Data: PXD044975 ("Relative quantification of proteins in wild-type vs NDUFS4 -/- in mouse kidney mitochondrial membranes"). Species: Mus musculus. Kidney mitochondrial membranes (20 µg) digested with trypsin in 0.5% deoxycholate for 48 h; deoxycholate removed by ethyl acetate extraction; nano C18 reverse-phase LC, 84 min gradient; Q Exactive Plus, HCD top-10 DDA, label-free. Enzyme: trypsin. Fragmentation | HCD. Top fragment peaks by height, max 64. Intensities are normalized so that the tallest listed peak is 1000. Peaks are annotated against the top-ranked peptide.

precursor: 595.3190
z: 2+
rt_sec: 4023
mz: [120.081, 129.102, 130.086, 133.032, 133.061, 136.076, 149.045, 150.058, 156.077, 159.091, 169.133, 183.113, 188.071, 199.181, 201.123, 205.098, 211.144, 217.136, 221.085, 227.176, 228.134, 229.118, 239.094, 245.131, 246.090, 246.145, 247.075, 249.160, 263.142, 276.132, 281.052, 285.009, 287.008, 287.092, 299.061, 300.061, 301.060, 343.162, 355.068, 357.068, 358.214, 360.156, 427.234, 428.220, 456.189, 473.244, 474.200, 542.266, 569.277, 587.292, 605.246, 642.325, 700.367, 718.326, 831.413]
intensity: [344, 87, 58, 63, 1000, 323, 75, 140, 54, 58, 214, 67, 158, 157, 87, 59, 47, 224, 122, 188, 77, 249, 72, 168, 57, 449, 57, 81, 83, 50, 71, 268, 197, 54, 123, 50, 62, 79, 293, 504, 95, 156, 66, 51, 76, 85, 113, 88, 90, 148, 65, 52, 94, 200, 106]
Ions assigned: 133.061 = y1+, 246.145 = y2+, 245.131 = b2+, 587.292 = b6+, 718.326 = b7+, 831.413 = b8+, 228.134 = y2-H2O+, 229.118 = y2-NH3+, 700.367 = y6-H2O+, 569.277 = b6-H2O+, 217.136 = a2+, 246.090 = int(MGG), 343.162 = int(GGLD), 358.214 = int(MLI), 360.156 = int(LDM), 473.244 = int(LDML)
Candidates, best first:
- LMGGLDMLILN	0.98
Mods: none
Formula: C52H92N12O15S2
Monoisotopic mass: 1188.6247 Da
Intensity explained: 41%
Bond coverage: 6 of 10
Taxon: Mus musculus
Precursor neutral mass: 1188.623 Da
Cleavage: one end was not made by the enzyme
Residues whose order the peaks leave open: L1-M2, G3-D6